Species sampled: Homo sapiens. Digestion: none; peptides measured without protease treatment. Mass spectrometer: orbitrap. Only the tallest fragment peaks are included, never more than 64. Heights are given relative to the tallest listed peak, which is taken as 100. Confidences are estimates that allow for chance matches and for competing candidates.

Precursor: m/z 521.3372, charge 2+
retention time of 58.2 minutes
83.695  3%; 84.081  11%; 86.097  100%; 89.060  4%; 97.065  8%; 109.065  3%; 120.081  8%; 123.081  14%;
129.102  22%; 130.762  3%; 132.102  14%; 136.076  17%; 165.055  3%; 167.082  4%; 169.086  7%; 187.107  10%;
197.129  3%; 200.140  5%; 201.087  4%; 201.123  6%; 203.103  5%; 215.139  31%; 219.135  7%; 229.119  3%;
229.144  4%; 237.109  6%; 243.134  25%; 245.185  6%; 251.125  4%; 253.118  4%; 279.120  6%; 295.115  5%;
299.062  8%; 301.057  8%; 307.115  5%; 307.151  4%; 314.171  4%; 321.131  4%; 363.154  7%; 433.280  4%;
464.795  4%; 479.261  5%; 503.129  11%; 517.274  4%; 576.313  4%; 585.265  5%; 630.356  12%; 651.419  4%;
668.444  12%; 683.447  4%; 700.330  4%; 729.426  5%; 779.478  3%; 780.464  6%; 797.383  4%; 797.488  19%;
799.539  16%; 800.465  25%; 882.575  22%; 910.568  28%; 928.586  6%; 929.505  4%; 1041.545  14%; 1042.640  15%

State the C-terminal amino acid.
It is leucine or isoleucine (L/I).

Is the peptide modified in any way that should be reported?
No, there is none to report.

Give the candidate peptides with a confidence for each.
IEKKLANLI
Confidence: fairly high
Competing matches: LEKGAAKVLI [very low]

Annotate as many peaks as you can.
86.097 immonium L/I; 215.139 a2; 910.568 b8; 243.134 b2; 882.575 a8; 797.488 b7; 799.539 y7; 132.102 y1; 84.081 immonium K-NH3; 245.185 y2; 780.464 b7-NH3; 928.586 y8; 464.795 y8²⁺; 683.447 b6; 779.478 b7-H2O

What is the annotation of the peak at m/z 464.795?
You are looking at y8²⁺ at m/z 464.795, which corresponds to the last 8 residues (EKKLANLI), charge 2+.